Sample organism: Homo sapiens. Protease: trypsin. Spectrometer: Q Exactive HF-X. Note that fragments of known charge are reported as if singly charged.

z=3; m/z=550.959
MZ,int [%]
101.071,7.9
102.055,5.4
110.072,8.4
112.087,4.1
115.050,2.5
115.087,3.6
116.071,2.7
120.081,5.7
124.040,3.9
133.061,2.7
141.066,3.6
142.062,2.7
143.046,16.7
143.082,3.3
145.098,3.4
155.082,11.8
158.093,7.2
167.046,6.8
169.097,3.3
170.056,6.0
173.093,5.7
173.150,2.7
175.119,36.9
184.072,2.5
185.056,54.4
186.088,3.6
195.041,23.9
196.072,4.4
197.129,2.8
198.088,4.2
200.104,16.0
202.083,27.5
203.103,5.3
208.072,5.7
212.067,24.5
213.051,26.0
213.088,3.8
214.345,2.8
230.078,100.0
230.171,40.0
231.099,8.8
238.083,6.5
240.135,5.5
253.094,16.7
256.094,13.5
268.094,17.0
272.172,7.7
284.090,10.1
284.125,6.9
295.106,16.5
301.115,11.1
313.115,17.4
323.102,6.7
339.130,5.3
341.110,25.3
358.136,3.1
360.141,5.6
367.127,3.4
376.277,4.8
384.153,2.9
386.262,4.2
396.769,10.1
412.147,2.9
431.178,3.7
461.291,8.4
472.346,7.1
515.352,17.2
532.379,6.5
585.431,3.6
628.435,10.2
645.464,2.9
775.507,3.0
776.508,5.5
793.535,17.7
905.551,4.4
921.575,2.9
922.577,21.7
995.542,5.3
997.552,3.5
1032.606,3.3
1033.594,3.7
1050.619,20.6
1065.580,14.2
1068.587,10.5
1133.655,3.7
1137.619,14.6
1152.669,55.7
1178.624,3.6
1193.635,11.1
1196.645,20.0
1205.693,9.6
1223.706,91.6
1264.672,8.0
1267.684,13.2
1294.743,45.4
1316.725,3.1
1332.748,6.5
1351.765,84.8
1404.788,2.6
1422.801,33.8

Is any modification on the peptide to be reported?
Yes - a TMT 6/10/11-plex tag on K12.

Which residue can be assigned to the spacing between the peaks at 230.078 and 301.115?
The separation is 71.037, consistent with alanine (A) at residue mass 71.037.

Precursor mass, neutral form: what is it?
Applying (m/z − 1.00728) × 3 yields 1649.855 Da.

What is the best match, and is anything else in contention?
  DNAGAATEEFIK[TMT6plex]R - 0.99

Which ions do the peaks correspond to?
102.055 → Imm-E
112.087 → Imm-R-NH3
120.081 → Imm-F
158.093 → y1-NH3
175.119 → y1
200.104 → AGA internal
202.083 → a2
212.067 → b2-H2O
213.051 → b2-NH3
230.078 → b2
230.171 → tag ion
284.090 → b3-NH3
301.115 → b3
341.110 → b4-NH3
358.136 → b4
360.141 → TEE internal
396.769 → y4++
412.147 → b5-NH3
431.178 → ATEE internal
461.291 → y5++
515.352 → y2-NH3
532.379 → y2
628.435 → y3-NH3
645.464 → y3
775.507 → y4-NH3
921.575 → y5
1032.606 → y6-H2O
1033.594 → y6-NH3
1050.619 → y6
1133.655 → y7-H2O
1332.748 → y10-H2O

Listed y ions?
y1, y2, y3, y4, y5 and y6.

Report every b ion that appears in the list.
b2, b3 and b4.

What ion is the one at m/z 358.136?
The ion at m/z 358.136 is b4, corresponding to the first 4 residues (DNAG), charge 1+.